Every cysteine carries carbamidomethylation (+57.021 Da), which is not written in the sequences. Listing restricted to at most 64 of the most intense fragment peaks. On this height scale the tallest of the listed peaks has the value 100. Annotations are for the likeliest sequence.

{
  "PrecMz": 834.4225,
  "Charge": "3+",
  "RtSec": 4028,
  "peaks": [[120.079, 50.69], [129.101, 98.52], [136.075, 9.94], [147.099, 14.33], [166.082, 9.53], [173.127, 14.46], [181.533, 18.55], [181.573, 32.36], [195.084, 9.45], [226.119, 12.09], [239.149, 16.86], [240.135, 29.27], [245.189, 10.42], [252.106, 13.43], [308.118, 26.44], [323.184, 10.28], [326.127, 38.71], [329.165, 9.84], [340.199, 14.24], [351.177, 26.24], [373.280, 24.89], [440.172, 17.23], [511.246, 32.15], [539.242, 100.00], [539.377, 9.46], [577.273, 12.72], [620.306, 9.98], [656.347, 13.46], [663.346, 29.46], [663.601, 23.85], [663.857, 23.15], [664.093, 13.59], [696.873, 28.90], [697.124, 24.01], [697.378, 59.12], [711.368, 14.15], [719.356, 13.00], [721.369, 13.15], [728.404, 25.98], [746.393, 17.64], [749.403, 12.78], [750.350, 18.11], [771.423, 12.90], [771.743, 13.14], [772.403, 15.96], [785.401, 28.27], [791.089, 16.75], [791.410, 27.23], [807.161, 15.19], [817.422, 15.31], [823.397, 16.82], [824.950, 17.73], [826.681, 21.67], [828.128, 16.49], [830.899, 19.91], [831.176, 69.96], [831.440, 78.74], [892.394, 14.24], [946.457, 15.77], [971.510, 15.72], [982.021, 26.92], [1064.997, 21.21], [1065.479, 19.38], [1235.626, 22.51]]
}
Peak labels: 245.19 y2 +LL, 373.28 y3 +K, 1235.63 y11, 982.02 y18²⁺, 326.13 b3 +GMH, 440.17 b5 +GG, 539.24 b6 +V, 577.27 b12²⁺, 1065.00 b21²⁺, 308.12 b3-H2O, 511.25 a6, 340.20 int PGGK, 351.18 int HGGV, 120.08 imm. F
Match: GMHGGVPGGKQFIENGSEFAQKLL (probable, 90%)
Modifications: none | Formula: C111H173N31O33S | Monoisotopic mass: 2500.2533 Da | Cleavages seen: 7 of 23 | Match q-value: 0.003 | Source protein: Extracellular glycoprotein lacritin (LACRT, Q9GZZ8) | Protein positions: 105-128 | Measured neutral mass: 2500.246 Da | Residues whose order the peaks leave open: G1-H3, P7-F12, E14-Q21

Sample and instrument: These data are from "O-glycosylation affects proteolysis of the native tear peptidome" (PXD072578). Sample origin: Homo sapiens. Conditions of this sample: material: tear fluid; extract: endogenous peptides (10 kDa filtrate). No protease was added before measurement. The instrument was Orbitrap Eclipse, and the fragmentation method was HCD.